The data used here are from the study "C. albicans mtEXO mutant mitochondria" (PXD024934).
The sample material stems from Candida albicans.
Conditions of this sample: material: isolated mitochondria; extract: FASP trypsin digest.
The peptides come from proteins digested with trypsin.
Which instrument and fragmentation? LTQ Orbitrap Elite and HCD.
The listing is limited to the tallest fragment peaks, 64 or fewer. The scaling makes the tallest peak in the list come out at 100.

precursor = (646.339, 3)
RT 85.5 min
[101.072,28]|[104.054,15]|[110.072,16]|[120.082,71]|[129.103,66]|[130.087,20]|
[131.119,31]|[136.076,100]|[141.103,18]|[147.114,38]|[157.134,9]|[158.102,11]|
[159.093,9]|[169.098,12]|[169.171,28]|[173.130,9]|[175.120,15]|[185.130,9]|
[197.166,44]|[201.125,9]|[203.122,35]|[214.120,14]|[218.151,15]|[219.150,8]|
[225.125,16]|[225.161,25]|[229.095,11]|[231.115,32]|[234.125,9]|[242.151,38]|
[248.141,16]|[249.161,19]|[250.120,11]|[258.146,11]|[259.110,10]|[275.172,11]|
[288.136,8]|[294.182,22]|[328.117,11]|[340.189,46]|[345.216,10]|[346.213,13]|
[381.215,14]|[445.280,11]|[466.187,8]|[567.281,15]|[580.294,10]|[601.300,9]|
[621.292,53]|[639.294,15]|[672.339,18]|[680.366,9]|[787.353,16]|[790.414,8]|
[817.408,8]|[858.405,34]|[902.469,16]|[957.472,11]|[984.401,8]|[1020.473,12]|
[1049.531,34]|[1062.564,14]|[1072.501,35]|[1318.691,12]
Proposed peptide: VNNYKPWLNQLYEQK
Estimated probability: 99%
Runners-up: none found
Modified residues: none | Elemental formula: C90H133N23O25 | Share of listed intensity explained: 26% | Bonds covered: 6 of 14 | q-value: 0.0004 | Protein: Uncharacterized protein (CAALFM_C401970WA, Q5AMQ1) | Location: 130-144 | Organism: Candida albicans | Neutral mass: 1935.995 Da | Residues whose order the peaks leave open: V1-N2, N3-K5, P6-Q10, Y12-E13
Ions assigned: immonium Q (101.072) | y1-H2O (129.103) | y1-NH3 (130.087) | immonium Y (136.076) | y1 (147.114) | immonium W (159.093) | b2 (214.120) | y2-NH3 (258.146) | y2 (275.172) | y4 (567.281) | y5 (680.366) | y6-H2O (790.414) | y10 (1318.691)
Likely also present: IQFGGDEVVQAK [z=2] - y2 (218.151) | b2 (242.151) | y3 (346.213) | y4 (445.280) | y9 (902.469) | y10 (1049.531)